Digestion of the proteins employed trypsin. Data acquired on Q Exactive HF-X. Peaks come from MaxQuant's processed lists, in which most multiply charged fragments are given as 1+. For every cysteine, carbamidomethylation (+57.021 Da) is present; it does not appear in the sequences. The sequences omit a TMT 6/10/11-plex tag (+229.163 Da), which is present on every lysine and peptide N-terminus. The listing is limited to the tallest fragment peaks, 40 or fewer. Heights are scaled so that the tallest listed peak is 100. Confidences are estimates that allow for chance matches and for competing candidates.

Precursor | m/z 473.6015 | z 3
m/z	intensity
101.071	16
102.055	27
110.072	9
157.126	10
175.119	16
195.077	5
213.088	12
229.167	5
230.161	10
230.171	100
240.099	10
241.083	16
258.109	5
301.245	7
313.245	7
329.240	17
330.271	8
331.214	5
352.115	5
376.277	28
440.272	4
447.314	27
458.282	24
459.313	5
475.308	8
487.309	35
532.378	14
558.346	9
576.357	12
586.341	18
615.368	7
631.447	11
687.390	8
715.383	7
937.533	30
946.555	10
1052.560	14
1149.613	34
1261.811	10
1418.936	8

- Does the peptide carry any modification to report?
  No, none.

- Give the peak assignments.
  {"y1": 376.28, "y2": 447.31, "y3": 576.36, "b1": 329.24, "b2": 458.28, "b3": 586.34, "b4": 715.38, "y4-NH3": 687.39, "b2-H2O": 440.27, "a1": 301.25, "a3": 558.35, "Imm-Q": 101.07, "Imm-E": 102.06, "tag ion": 230.17}

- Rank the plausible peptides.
  VEQEQEAK, 99%